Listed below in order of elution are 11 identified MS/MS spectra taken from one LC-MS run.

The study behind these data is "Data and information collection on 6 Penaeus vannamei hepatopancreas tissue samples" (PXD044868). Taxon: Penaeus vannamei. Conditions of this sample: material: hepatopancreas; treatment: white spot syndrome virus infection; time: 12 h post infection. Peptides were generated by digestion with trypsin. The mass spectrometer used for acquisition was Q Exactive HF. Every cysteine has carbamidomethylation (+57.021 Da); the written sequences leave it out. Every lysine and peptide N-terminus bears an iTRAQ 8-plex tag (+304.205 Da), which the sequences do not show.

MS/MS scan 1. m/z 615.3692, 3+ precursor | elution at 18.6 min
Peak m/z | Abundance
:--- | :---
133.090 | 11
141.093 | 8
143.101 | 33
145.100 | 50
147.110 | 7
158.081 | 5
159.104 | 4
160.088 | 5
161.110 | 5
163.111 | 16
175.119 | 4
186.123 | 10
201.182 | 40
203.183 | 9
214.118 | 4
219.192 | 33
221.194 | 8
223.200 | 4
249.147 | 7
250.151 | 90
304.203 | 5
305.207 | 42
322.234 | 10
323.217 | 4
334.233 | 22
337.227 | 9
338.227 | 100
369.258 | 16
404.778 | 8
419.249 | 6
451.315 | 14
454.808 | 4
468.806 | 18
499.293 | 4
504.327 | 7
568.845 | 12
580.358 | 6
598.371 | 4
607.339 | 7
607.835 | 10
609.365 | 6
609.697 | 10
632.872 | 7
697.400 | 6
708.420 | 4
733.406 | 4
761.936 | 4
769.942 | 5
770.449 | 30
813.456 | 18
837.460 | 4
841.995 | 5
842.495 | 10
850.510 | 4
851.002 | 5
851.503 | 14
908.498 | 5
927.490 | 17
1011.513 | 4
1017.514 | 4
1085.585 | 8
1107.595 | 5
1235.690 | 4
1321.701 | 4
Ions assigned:
y1	451.315
y2	580.358
y3	708.420
y4	837.460
y5	908.498
y7	1107.595
b1(2+)	369.258
b2(2+)	404.778
b3(2+)	468.806
b4(2+)	504.327
b5(2+)	568.845
b6(2+)	632.872
b7(2+)	697.400
precursor-18(3+)	609.365
precursor-17(3+)	609.697
Top candidate: KAQAEQEK 90%
Modified residues: only the fixed ones; Chemical formula: C59[13C]21H138N21[15N]3O24; Explained intensity: 15%; Backbone bonds with an ion: 7 of 7; Observed mass: 1843.086 Da

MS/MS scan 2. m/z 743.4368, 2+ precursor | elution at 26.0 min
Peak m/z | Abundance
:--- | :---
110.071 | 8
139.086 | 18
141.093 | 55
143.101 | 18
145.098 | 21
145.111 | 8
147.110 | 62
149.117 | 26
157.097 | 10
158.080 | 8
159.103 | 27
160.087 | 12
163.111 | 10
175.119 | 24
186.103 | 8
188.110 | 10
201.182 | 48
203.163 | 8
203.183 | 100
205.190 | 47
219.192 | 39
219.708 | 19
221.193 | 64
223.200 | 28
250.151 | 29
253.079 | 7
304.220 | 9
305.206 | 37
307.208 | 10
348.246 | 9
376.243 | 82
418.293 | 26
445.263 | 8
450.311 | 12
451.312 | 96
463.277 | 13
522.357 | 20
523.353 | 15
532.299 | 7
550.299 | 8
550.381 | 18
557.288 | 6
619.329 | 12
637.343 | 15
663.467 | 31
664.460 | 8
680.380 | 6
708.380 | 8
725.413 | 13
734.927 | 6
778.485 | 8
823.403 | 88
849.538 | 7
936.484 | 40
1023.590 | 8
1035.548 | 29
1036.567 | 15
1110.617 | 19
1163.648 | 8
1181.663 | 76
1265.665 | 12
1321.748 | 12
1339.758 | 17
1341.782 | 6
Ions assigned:
y1	451.312
y2	550.381
y3	663.467
y4	778.485
y5	849.538
y7	1023.590
y8	1110.617
b1	376.243
b2	463.277
b3	550.299
b4	637.343
b5	708.380
b6	823.403
b7	936.484
b8	1035.548
b2-18	445.263
b3-18	532.299
b4-18	619.329
a1	348.246
a5	680.380
precursor-17(2+)	734.927
Top candidate: ASSSADLVK 99%
Modified residues: only the fixed ones; Chemical formula: C50[13C]14H112N16[15N]2O21; Explained intensity: 34%; Backbone bonds with an ion: 8 of 8; Observed mass: 1484.859 Da

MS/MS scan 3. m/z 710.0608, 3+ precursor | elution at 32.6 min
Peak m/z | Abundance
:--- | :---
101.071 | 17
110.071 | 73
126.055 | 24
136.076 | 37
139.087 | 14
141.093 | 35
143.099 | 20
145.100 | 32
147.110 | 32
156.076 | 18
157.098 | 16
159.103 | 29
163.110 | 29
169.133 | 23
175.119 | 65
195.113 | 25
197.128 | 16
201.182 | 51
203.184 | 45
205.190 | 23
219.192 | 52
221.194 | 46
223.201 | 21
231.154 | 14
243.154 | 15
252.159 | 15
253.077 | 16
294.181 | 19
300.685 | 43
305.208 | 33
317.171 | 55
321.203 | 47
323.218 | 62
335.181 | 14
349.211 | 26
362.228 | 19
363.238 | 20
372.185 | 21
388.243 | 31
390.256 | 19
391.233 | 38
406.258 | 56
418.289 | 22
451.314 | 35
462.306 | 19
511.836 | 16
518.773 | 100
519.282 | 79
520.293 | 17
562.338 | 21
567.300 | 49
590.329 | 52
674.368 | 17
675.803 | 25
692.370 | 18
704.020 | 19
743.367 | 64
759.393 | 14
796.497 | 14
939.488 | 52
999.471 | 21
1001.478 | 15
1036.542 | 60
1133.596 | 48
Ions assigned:
y1	175.119
y7	743.367
y7(2+)	372.185
y9	939.488
y10	1036.542
y10(2+)	518.773
y11	1133.596
y11(2+)	567.300
b1	406.258
int. PPV	294.181
int. PPPV	391.233
int. PPPVQA	590.329
Imm-Q	101.071
Top candidate: TPPPVQAPPPVPSAPSER 90%
Modified residues: only the fixed ones; Chemical formula: C89[13C]7H154N25[15N]O28; Explained intensity: 31%; Backbone bonds with an ion: 6 of 17; Observed mass: 2127.161 Da

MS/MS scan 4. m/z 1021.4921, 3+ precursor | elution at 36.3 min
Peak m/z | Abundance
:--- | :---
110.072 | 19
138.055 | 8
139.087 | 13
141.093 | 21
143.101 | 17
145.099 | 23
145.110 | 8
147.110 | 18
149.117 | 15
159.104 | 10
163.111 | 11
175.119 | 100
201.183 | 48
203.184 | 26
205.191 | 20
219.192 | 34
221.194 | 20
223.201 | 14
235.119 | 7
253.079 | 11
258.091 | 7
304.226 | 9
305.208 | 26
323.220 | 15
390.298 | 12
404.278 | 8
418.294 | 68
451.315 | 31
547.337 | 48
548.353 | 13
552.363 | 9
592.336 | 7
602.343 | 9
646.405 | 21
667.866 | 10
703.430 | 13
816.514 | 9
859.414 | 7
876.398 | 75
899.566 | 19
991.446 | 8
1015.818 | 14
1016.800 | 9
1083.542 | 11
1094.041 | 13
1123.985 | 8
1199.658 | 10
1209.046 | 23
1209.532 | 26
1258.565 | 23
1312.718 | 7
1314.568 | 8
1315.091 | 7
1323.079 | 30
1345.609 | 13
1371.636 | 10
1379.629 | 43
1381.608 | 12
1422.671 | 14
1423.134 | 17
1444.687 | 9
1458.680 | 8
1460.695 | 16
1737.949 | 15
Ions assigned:
y1	175.119
y8	876.398
y13	1345.609
y20(2+)	1123.985
y22(2+)	1209.046
y23(2+)	1258.565
y24(2+)	1323.079
b1	418.294
b2	547.337
b3	646.405
b4	703.430
b5	816.514
b8(2+)	602.343
b12(2+)	859.414
b17(2+)	1094.041
b24(2+)	1444.687
y24-17(2+)	1314.568
a1	390.298
precursor-17(3+)	1015.818
int. PC	258.091
Imm-H	110.072
Top candidate: LEVGIACRPCPCPGTVDSGHSFADR 90%
Modified residues: only the fixed ones; Chemical formula: C121[13C]7H204N39[15N]O41S3; Explained intensity: 44%; Backbone bonds with an ion: 9 of 24; Observed mass: 3061.454 Da

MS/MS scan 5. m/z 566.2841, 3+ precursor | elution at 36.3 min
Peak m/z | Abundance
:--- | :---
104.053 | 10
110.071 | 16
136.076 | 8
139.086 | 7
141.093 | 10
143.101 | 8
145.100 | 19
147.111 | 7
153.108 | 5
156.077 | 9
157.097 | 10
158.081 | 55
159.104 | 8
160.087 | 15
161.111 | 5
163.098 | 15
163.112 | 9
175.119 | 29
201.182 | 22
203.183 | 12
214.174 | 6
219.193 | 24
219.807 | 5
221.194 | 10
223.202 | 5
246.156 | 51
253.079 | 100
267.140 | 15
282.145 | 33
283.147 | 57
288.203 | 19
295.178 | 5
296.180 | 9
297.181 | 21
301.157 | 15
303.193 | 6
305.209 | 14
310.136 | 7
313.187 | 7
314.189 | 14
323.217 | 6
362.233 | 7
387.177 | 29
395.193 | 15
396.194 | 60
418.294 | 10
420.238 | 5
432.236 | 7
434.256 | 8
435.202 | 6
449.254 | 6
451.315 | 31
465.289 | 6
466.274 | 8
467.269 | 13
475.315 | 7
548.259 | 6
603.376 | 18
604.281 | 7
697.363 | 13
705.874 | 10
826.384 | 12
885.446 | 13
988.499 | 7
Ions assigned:
y1	175.119
y3	432.236
y5	604.281
b1	362.233
b2	475.315
b4	603.376
Imm-M	104.053
Top candidate: GIAGMGGSSAGDAWR 90%
Modified residues: only the fixed ones; Chemical formula: C64[13C]7H113N22[15N]O23S; Explained intensity: 8%; Backbone bonds with an ion: 6 of 14; Observed mass: 1695.830 Da

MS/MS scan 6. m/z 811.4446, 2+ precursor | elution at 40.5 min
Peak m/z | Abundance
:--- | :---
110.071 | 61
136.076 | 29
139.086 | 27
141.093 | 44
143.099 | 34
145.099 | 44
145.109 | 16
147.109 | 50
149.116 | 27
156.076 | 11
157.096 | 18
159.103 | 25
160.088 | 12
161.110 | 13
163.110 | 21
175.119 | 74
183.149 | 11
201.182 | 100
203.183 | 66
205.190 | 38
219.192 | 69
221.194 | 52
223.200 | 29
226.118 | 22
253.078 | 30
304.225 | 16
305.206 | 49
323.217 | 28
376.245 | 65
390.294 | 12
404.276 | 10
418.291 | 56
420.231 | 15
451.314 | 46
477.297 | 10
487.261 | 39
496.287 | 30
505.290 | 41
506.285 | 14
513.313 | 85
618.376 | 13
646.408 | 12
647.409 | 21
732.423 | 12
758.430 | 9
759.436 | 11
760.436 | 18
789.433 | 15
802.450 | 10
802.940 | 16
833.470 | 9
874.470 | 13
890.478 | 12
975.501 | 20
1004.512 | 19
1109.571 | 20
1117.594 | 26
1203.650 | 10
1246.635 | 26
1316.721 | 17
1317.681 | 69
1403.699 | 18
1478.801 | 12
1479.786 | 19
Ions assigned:
y1	175.119
y4	513.313
y6	789.433
y7	890.478
y8	1004.512
y9	1117.594
y10	1246.635
b1	376.245
b2	505.290
b3	618.376
b4	732.423
b5	833.470
b7	1109.571
y4-17	496.287
b9-17	1317.681
a2	477.297
precursor-18(2+)	802.450
precursor-17(2+)	802.940
Top candidate: AELNTFEPQLR 99%
Modified residues: only the fixed ones; Chemical formula: C65[13C]7H116N19[15N]O22; Explained intensity: 30%; Backbone bonds with an ion: 7 of 10; Observed mass: 1620.875 Da

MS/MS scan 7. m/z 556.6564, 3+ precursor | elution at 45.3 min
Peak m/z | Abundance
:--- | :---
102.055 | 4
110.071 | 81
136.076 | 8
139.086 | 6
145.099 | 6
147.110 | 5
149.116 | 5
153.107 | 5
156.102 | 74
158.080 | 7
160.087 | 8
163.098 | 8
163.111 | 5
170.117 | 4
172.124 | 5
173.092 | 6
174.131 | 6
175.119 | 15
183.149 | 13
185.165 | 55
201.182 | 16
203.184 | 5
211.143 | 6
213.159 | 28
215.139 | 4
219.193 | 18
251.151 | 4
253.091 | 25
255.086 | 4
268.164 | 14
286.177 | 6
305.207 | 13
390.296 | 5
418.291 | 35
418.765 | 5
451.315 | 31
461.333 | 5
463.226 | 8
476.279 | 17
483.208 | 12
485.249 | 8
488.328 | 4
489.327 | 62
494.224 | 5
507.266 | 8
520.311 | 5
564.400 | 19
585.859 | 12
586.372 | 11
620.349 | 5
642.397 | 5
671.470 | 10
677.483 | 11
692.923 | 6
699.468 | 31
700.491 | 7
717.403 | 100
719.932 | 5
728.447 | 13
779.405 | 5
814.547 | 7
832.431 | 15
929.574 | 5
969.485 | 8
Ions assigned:
y1	175.119
y4	507.266
y5	620.349
y6	717.403
y7	832.431
y8	969.485
y8(2+)	485.249
b1	418.291
b2	489.327
b4	699.468
b5(2+)	418.765
b6(2+)	476.279
a1	390.296
a2	461.333
a4	671.470
int. PL-28	183.149
int. PL	211.143
int. LH	251.151
int. HD	253.091
int. PLHD	463.226
Imm-H	110.071
Top candidate: LAPLHDPLQGFR 99%
Modified residues: only the fixed ones; Chemical formula: C70[13C]7H122N21[15N]O19; Explained intensity: 49%; Backbone bonds with an ion: 8 of 11; Observed mass: 1666.947 Da

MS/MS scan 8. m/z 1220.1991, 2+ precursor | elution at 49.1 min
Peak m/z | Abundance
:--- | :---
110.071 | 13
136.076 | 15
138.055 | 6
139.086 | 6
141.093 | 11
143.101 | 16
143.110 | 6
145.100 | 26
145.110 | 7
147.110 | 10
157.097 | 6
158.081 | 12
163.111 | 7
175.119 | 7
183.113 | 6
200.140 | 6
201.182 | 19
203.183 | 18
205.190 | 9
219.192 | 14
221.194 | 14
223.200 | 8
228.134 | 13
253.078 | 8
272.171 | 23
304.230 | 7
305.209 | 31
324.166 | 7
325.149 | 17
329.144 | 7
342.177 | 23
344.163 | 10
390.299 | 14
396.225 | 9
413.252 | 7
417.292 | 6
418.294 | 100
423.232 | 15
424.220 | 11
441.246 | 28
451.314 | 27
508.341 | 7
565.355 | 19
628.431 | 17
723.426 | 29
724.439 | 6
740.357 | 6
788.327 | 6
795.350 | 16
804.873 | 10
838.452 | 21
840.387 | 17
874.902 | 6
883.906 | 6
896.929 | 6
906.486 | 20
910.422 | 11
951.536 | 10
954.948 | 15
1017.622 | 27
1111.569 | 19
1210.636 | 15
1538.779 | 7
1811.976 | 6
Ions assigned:
y1	451.314
y6	1017.622
y14	1811.976
y14(2+)	906.486
b1	418.294
b3	628.431
a1	390.299
cleaved tag	305.209
Top candidate: IPLPPAELGDDPEVQLK 90%
Modified residues: only the fixed ones; Chemical formula: C97[13C]14H183N25[15N]2O33; Explained intensity: 27%; Backbone bonds with an ion: 4 of 16; Observed mass: 2438.384 Da

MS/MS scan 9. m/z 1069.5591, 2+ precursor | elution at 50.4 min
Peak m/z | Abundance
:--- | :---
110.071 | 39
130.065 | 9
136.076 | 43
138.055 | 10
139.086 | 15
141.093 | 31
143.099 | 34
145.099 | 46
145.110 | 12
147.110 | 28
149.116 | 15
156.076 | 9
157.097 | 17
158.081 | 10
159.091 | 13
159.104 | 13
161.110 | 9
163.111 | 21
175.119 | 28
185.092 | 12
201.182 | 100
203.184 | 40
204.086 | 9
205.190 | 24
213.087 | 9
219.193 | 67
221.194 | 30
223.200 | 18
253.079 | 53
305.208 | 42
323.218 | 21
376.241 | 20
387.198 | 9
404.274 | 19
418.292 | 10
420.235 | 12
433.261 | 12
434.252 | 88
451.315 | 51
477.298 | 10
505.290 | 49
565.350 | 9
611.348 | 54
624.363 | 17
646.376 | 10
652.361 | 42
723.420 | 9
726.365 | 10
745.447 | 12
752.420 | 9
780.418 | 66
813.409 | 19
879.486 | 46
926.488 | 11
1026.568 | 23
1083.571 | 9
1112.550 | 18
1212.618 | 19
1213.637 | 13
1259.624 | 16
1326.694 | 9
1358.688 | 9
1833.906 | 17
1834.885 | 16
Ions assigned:
y1	451.315
y2	611.348
y3	726.365
y4	813.409
y5	926.488
y7	1112.550
y8	1259.624
y9	1358.688
b1	434.252
b2	505.290
b3	652.361
b4	780.418
b5	879.486
b6	1026.568
b7	1083.571
b8	1212.618
a2	477.298
a3	624.363
a4	752.420
Top candidate: EAFQVFGEISDCK 99%
Modified residues: only the fixed ones; Chemical formula: C81[13C]14H148N22[15N]2O29S; Explained intensity: 36%; Backbone bonds with an ion: 12 of 12; Observed mass: 2137.104 Da

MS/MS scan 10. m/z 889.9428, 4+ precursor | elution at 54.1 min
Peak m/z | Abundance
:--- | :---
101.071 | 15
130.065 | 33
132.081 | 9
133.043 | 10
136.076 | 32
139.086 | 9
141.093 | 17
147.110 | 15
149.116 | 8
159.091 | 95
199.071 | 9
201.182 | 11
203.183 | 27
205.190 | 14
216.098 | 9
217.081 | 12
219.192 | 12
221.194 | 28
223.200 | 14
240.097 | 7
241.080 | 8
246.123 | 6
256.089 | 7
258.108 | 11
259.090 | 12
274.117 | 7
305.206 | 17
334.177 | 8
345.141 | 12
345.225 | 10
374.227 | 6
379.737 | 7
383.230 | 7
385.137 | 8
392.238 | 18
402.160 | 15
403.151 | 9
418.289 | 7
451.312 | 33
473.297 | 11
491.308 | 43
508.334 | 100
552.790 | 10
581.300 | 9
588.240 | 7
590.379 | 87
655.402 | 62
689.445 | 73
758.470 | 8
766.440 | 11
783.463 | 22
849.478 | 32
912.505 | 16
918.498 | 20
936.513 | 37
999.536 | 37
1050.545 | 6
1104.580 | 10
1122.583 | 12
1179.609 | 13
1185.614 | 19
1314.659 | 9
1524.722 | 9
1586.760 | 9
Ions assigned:
y1	451.312
y2	508.334
y3	655.402
y4	783.463
y5	912.505
y6	999.536
y7	1185.614
y8	1314.659
y11	1586.760
b1	392.238
b2	491.308
b3	590.379
b4	689.445
b5	849.478
b6	936.513
b7	1122.583
b8	1179.609
b11	1524.722
y4-17	766.440
b2-18	473.297
b6-18	918.498
b7-18	1104.580
int. SE-18	199.071
int. SQ	216.098
int. SE	217.081
int. QE-18	240.097
int. EE-18	241.080
int. SW-28	246.123
int. QE	258.108
int. EE	259.090
int. SW	274.117
int. YGL	334.177
int. SQE	345.141
int. GSQE	402.160
Imm-Q	101.071
Imm-C(cam)	133.043
Imm-Y	136.076
Imm-W	159.091
Top candidate: SVVVCSWGSEEYGLIGSQEWSEQFGK 99%
Modified residues: only the fixed ones; Chemical formula: C145[13C]14H238N38[15N]2O50S; Explained intensity: 75%; Backbone bonds with an ion: 18 of 25; Observed mass: 3555.742 Da

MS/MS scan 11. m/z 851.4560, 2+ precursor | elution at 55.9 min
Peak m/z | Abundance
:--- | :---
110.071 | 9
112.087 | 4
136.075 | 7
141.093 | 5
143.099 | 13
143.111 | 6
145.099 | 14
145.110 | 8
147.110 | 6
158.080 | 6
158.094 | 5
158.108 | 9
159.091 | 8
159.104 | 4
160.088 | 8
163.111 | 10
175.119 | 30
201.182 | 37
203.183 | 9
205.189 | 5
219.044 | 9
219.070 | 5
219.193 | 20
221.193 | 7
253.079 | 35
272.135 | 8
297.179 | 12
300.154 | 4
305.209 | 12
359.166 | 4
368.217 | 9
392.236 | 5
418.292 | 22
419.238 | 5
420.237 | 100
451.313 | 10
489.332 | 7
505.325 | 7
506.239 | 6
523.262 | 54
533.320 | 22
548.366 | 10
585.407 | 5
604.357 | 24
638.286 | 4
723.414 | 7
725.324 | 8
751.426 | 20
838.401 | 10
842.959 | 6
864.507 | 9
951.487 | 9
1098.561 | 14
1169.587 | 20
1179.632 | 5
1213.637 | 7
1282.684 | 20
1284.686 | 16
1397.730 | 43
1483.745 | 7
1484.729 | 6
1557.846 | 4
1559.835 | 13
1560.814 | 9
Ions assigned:
y1	175.119
y4	523.262
y5	638.286
y6	725.324
y7	838.401
y8	951.487
y9	1098.561
y10	1169.587
y11	1282.684
b1	420.237
b2	533.320
b3	604.357
b4	751.426
b5	864.507
y1-17	158.094
y2-17	272.135
y3-17	359.166
y4-17	506.239
a2	505.325
Imm-R-17	112.087
cleaved tag	305.209
Top candidate: DIAFILSDFSNR 99%
Modified residues: only the fixed ones; Chemical formula: C70[13C]7H120N19[15N]O23; Explained intensity: 47%; Backbone bonds with an ion: 9 of 11; Observed mass: 1700.897 Da